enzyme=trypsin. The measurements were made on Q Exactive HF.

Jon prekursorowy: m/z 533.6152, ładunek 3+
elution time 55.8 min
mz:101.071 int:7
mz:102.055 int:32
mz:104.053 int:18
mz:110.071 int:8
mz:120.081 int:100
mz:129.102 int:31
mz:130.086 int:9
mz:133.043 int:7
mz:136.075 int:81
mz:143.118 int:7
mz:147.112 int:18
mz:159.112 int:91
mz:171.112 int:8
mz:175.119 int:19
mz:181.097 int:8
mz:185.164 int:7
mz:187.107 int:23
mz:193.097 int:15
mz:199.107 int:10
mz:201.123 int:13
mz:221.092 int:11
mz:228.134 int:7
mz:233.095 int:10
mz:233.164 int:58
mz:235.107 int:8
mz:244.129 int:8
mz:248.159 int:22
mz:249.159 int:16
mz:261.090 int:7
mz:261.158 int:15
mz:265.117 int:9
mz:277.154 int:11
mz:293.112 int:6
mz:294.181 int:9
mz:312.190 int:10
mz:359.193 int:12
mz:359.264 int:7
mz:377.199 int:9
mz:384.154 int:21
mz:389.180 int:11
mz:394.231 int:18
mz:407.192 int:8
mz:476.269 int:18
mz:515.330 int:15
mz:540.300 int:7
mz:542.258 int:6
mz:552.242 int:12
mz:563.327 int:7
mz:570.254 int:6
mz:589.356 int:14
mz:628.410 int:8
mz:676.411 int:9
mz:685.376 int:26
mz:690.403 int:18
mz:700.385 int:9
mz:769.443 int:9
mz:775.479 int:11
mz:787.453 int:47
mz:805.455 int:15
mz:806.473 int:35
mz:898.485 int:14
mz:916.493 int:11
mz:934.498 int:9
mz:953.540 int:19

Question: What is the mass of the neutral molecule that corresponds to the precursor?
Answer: Applying (m/z − 1.00728) × 3 yields 1597.824 Da.

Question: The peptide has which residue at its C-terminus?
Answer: K, lysine.

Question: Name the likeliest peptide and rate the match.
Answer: SVGYYIEPTIVETK (99%)

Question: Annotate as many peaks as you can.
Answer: a2+ (159.112), imm. Y (136.075), y7+ (787.453), imm. E (102.055), y1-H2O+ (129.102), b2+ (187.107), y2+ (248.159), int(GYY) (384.154), y7++ (394.231), y4+ (476.269), y1+ (147.112), y6+ (690.403), int(YI-CO) (249.159), int(GY-CO) (193.097), y5+ (589.356), y8-H2O+ (898.485), y3-H2O+ (359.193), b5-H2O+ (552.242), b4-H2O+ (389.180), y8+ (916.493), int(GY) (221.092), int(YI) (277.154), int(PT) (199.107), int(PTI) (312.190), y1-NH3+ (130.086), y3+ (377.199), int(PTI-H2O) (294.181), y7-H2O+ (769.443), int(PT-CO) (171.112), b4+ (407.192), int(PT-H2O) (181.097), b3+ (244.129), int(PTIVE) (540.300), a5+ (542.258), b5+ (570.254)
Likely interfering peptide: MEELQLFR (2+), giving y1+ (175.119), b2+ (261.090), y4+ (563.327), y5+ (676.411), y6+ (805.455), y7+ (934.498)